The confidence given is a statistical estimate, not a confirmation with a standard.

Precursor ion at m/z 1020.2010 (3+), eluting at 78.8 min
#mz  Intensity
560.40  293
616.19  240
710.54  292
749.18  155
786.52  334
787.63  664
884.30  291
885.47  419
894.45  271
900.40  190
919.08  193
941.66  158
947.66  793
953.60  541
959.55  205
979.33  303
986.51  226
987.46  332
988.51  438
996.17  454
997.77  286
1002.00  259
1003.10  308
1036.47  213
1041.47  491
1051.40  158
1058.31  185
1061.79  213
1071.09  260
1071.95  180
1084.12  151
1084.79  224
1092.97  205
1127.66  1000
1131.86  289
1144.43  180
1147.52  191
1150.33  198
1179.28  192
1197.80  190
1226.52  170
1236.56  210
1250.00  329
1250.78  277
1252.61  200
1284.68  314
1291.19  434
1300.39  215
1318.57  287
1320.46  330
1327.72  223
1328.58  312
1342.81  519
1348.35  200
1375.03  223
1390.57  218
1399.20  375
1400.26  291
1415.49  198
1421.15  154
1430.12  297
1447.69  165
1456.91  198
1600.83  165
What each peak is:
| m/z | ion |
|---|---|
| 560.40 | y5 |
| 787.63 | y7 +NL |
| 900.40 | y8 +I |
| 987.46 | y9 +S |
| 1061.79 | y20^2 |
| 1430.12 | y28^2 |
| 1084.79 | b11 |
| 1197.80 | b12 +L |
| 1284.68 | b13 +S |
| 1036.47 | b21^2 |
| 1250.00 | b25^2 |
| 1342.81 | b27^2 +NA |
| 1399.20 | b28^2 +I |
| 1456.91 | b29^2 +N[Deamidated] |
| 1071.09 | b22-H2O^2 |
| 1127.66 | b23-H2O^2 |
| 1390.57 | b28-H2O^2 |
Matches: {"TVPPAVTGITFLSGGQSEEEASINLNAIN[Deamidated]K": 0.55, "TVPPAVTGITFLSGGQSEEEASINLN[Deamidated]AINK": 0.20, "TVPPAVTGITFLSGGQSEEEASIN[Deamidated]LNAINK": 0.05}
Positional isomers that this scan does not fully resolve.
Protein: Fructose-bisphosphate aldolase A (ALDOA, P04075); Species: Homo sapiens

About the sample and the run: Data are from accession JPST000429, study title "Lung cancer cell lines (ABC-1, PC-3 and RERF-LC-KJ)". Sample from Homo sapiens. Sample conditions: strain: ABC-1; material: cells; health: lung adenocarcinoma. Protein digestion was performed with trypsin. Mass spectrometer: LTQ Orbitrap. Fragmentation method: CID. Expect fragment mass errors of up to 0.5 m/z.